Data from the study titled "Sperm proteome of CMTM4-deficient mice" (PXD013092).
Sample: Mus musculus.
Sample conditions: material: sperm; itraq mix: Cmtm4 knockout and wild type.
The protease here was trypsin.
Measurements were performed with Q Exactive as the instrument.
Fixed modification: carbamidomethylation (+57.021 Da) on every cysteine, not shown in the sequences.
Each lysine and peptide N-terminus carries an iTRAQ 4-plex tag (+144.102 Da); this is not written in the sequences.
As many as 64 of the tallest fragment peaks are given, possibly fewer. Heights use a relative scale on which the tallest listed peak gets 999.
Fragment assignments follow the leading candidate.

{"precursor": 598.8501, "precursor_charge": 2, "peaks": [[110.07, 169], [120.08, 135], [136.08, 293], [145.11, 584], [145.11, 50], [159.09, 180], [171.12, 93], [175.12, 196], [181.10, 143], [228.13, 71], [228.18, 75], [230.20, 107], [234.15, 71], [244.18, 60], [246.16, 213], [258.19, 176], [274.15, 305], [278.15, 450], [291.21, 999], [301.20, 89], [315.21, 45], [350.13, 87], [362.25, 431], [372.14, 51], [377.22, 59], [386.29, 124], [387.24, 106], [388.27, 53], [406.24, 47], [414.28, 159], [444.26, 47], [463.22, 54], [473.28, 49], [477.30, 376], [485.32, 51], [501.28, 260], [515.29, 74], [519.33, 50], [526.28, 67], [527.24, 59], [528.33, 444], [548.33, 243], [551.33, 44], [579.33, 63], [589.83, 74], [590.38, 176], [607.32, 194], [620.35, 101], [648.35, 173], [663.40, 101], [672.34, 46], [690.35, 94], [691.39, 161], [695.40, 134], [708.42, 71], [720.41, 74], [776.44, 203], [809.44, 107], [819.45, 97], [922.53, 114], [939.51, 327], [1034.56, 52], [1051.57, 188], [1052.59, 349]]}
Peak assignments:
m/z 136.08: imm(Y)
m/z 145.11: whole tag
m/z 159.09: imm(W)
m/z 230.20: a1
m/z 258.19: b1
m/z 291.21: y1
m/z 350.13: internal YGE
m/z 463.22: internal YGEL
m/z 477.30: y2
m/z 579.33: a4
m/z 590.38: y3
m/z 607.32: b4
m/z 720.41: b5
m/z 776.44: y5
m/z 939.51: y6
Sequences that fit: {"IYGELWK": 0.99}
PTMs: only the fixed ones | Calculated monoisotopic mass: 1195.6845 Da | Precursor error: +1.0 ppm | Explained intensity: 38% | Cleavages seen: 5 of 6 | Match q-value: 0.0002 | Precursor neutral mass: 1195.686 Da